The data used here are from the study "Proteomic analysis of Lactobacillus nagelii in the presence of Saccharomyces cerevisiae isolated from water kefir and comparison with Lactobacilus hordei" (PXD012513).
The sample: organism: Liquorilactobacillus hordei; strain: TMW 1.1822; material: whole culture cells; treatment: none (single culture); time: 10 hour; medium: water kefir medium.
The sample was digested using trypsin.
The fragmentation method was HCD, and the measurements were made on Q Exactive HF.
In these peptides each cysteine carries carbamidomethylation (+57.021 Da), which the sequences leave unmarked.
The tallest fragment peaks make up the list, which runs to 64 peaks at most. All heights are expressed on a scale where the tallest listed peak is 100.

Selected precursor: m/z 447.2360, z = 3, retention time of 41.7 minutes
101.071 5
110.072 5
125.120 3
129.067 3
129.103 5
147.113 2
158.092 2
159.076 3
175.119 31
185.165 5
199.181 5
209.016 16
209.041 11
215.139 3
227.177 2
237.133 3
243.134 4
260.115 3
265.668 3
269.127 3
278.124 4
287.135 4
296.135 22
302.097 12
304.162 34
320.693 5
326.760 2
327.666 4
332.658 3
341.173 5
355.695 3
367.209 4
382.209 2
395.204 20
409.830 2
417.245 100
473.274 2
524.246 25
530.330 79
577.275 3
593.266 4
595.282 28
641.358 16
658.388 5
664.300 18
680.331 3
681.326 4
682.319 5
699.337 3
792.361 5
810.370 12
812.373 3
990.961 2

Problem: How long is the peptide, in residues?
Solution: 12 residues long.

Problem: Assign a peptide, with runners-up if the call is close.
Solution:
1) ASHVEASQIIER (confidence 99%)

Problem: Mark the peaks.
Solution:
- imm Q, 101.07
- imm H, 110.07
- y1-NH3, 158.09
- b2, 159.08
- y1, 175.12
- internal II-CO, 199.18
- internal IE-CO, 215.14
- internal II, 227.18
- internal HV, 237.13
- internal IE, 243.13
- y4++, 265.67
- b3-H2O, 278.12
- y2-NH3, 287.14
- b3, 296.14
- y2, 304.16
- y5-H2O++, 320.69
- b7-H2O++, 332.66
- a4, 367.21
- b4, 395.20
- y3, 417.25
- b5, 524.25
- y4, 530.33
- b6-H2O, 577.28
- b6, 595.28
- y5-NH3, 641.36
- y5, 658.39
- b7-H2O, 664.30
- b7, 682.32
- b8-H2O, 792.36
- b8, 810.37